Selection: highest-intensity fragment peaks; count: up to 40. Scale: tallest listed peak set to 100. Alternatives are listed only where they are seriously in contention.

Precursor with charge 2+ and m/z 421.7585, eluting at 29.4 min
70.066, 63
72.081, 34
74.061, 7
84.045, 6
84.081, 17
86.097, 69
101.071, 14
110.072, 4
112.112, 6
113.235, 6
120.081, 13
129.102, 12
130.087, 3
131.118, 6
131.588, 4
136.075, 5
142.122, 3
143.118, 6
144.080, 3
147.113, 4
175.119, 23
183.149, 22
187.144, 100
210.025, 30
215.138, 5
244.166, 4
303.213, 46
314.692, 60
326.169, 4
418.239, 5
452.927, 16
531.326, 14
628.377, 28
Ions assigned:
y1 175.119
y2 303.213
y3 418.239
y4 531.326
y5 628.377
y5 2+ 314.692
b2 215.138
a2 187.144
int(PID) 326.169
P immonium 70.066
T immonium 74.061
K-NH3 immonium 84.081
L/I immonium 86.097
Candidates, best first:
1. LTPIDKR (99%)
Modifications: none; Calculated monoisotopic mass: 841.5022 Da; Intensity explained: 69%; Backbone bonds with an ion: 5 of 6; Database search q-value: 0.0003; From protein: Transcription intermediary factor 1-alpha (TRIM24, O15164); Residues: 900-906; Species: Homo sapiens

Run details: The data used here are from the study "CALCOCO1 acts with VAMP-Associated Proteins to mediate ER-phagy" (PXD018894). Sample source (organism): Homo sapiens. Experimental condition: strain: Flp-In T-REx HEK293; material: cell lysate; genotype: stable expression of EGFP-CALCOCO1; treatment: bait: EGFP-CALCOCO1; extract: GFP immunoprecipitate. Proteolytic enzyme: trypsin. Measured on Q Exactive (HCD).